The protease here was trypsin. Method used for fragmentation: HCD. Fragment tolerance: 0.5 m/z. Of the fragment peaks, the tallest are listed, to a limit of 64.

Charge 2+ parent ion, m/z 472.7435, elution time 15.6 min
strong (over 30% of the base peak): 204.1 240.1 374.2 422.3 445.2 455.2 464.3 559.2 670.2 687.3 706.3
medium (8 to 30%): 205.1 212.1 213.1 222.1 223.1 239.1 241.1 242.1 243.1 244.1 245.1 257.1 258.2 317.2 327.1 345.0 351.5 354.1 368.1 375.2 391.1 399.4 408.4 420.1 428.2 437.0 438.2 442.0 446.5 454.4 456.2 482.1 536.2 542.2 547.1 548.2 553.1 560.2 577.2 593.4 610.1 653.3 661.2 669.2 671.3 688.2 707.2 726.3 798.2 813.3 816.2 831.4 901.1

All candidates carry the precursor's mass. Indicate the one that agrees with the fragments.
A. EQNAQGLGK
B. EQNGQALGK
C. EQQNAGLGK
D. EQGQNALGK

C, sequence EQQNAGLGK. Tally of matched b and y ions: 7 for A, 6 for B, 10 for C and 6 for D.

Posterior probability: 0.99
Assignments:
204.1 → y2
223.1 → y5^2
240.1 → b2-18
258.2 → b2
317.2 → y3
368.1 → b3-18
374.2 → y4
375.2 → y4+i
408.4 → y8^2
428.2 → y5-17
445.2 → y5
559.2 → y6
560.2 → y6+i
687.3 → y7
688.2 → y7+i
798.2 → b8